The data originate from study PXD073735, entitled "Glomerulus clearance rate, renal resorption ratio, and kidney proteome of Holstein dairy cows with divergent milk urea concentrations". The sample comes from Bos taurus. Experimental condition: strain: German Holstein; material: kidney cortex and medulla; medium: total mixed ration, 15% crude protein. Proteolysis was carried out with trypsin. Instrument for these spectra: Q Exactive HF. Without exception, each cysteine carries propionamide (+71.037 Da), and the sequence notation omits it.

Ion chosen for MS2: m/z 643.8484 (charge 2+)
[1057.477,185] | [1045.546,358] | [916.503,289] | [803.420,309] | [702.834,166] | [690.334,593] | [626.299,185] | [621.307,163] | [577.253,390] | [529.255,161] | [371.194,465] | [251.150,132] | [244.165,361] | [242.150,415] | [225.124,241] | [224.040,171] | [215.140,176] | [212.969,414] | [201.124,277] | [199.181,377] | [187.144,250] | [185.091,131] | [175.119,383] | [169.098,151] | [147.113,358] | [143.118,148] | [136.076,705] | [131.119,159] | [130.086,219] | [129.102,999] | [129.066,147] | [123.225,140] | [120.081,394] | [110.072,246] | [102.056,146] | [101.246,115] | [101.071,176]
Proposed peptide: LQELILCNNR
ID confidence: 99%
PTMs: only the fixed ones
Elemental formula: C54H95N17O17S
Monoisotopic mass: 1285.6813 Da
Bonds covered: 6 of 9
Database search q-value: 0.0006
Neutral mass: 1285.682 Da
Order not fixed by the main ion series: L1-Q2, C7-N9
Peak assignments: 101.071 is immonium Q | 102.056 is immonium E | 175.119 is y1 | 225.124 is b2-NH3 | 242.150 is b2 | 371.194 is b3 | 577.253 is y4 | 690.334 is y5 | 803.420 is y6 | 916.503 is y7 | 1045.546 is y8